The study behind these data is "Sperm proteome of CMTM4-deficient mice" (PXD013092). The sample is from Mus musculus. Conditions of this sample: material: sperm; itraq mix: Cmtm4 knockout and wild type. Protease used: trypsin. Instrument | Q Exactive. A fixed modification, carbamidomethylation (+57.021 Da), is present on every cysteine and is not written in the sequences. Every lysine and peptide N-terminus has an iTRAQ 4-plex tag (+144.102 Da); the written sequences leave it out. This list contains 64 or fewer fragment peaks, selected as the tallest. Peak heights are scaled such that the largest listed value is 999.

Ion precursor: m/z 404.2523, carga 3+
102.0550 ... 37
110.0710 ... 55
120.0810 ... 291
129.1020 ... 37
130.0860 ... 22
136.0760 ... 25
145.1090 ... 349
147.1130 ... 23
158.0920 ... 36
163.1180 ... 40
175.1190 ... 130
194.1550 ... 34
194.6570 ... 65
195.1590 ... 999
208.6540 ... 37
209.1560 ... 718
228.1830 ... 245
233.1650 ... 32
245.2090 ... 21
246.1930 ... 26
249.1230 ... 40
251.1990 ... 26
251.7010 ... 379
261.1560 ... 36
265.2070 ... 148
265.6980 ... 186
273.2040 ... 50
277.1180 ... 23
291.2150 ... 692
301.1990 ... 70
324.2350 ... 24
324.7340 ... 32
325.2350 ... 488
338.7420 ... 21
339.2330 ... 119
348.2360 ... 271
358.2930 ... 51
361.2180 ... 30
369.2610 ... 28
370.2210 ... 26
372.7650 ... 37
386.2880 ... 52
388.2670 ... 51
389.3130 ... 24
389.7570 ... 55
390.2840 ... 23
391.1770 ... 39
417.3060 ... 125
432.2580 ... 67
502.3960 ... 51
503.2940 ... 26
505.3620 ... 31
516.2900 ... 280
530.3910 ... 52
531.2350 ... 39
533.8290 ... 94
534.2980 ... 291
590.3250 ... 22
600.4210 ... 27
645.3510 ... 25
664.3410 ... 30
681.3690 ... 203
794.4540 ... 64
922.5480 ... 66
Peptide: KIFEGGK, probability 0.45; else KLFEGGK, probability 0.45
I/L variants: identical fragment masses.
Labelled peaks for the leading candidate: y1 at 291.2150, y2 at 348.2360, y4 at 534.2980, y5 at 681.3690, y6 at 794.4540, b1 at 417.3060, b1^2 at 209.1560, b2 at 530.3910, b2^2 at 265.6980, b3^2 at 339.2330, y1-H2O at 273.2040, y4-H2O at 516.2900, y5-NH3 at 664.3410, a1 at 389.3130, a2 at 502.3960, FE-CO internal at 249.1230, FE internal at 277.1180, imm. E at 102.0550, imm. F at 120.0810, tag ion at 145.1090